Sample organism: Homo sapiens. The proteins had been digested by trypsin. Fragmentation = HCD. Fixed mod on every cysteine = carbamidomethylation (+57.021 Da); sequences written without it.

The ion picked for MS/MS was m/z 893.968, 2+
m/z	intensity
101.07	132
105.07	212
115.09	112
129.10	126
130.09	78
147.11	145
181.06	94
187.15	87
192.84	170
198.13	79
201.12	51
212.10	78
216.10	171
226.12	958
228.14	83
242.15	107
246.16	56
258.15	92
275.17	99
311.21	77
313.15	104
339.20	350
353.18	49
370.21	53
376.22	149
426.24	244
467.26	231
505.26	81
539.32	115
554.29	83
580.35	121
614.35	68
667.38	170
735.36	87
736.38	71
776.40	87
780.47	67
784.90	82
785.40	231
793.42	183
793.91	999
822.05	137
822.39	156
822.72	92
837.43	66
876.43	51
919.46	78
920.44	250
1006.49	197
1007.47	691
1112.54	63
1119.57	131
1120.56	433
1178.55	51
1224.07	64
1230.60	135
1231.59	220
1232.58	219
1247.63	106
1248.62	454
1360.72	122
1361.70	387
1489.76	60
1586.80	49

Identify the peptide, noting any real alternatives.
{"ISPQIQLSGQTEQ[Deamidated]TQK": "99%"}

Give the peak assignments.
ion	m/z
y1	147.11
y2	275.17
y3	376.22
y4	505.26
y6	735.36
y8	920.44
y9	1007.47
y10	1120.56
y11	1248.62
y12	1361.70
y13	1489.76
y14	1586.80
y14^2	793.91
y15^2	837.43
b2	201.12
b4	426.24
b5	539.32
b6	667.38
b7	780.47
y1-H2O	129.10
y1-NH3	130.09
y2-NH3	258.15
y11-H2O	1230.60
y11-NH3	1231.59
y13-H2O^2	736.38
y14-H2O^2	784.90
y14-NH3^2	785.40
int. PQ-CO	198.13
int. PQ	226.12
int. QI	242.15
int. SPQ	313.15
int. PQI	339.20
int. QIQ	370.21
int. PQIQ	467.26
int. PQIQL	580.35
imm. Q	101.07

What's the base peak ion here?
The peak at m/z 793.91 comes from y14^2, that is, the last 14 residues (PQIQLSGQTEQTQK), charge 2+.

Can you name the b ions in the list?
b2, b4, b5, b6 and b7.